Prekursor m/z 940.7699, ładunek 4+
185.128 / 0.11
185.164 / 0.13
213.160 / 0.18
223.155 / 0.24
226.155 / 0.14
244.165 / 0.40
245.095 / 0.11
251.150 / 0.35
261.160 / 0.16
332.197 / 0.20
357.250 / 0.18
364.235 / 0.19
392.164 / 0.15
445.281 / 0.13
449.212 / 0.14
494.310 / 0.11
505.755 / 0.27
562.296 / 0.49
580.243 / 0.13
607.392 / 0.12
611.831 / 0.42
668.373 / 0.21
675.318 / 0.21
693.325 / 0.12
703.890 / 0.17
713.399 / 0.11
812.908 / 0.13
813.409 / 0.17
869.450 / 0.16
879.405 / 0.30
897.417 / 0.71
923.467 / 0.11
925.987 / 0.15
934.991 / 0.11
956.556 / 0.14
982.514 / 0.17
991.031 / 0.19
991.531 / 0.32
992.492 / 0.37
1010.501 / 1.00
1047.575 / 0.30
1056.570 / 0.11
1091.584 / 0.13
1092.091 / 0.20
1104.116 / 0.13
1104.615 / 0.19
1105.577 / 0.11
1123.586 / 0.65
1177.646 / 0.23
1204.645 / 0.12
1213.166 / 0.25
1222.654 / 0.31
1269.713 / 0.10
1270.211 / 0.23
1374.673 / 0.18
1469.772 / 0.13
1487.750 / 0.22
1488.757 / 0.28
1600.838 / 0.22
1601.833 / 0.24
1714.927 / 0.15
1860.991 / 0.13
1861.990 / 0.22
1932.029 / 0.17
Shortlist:
  PSM[Oxidation]FTIFGLLVLAFLLINTYRVYDSYVLHLPK - possible, 45%
  SPM[Oxidation]FTIFGLLVLAFLLINTYRVYDSYVLHLPK - unlikely, 30%
Measured neutral mass: 3759.050 Da
Annotation, taking the likeliest candidate:
  244.17 y2 +PK
  357.25 y3 +L
  494.31 y4 +H
  607.39 y5 +L
  956.56 y8 +SYV
  991.03 y16++
  1047.58 y17++ +L
  1104.12 y18++ +L
  1177.65 y19++ +F
  1213.17 y20++ +A
  1269.71 y21++ +L
  580.24 b5
  693.33 b6 +I
  897.42 b8 +FG
  1010.50 b9 +L
  1123.59 b10 +L
  1222.65 b11 +V
  226.16 y2-H2O
  982.51 y16-NH3++
  675.32 b6-H2O
  879.41 b8-H2O
  992.49 b9-H2O
  1105.58 b10-H2O
  1204.65 b11-H2O
  185.13 internal-LA
  185.16 internal-LV-CO
  213.16 internal-LV
  223.16 internal-LH-CO
  251.15 internal-LH
  261.16 internal-IF
  332.20 internal-LAF
  364.24 internal-LHL
  445.28 internal-LAFL
  991.53 y16++ isotope
  1104.62 y18++ isotope
  1270.21 y21++ isotope

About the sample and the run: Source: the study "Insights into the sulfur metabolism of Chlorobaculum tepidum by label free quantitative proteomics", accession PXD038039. Organism: Chlorobaculum tepidum TLS. Experimental condition: material: whole cell lysate; time: 40 hours post incubation. Protease for the digest: trypsin. Method used for fragmentation: HCD.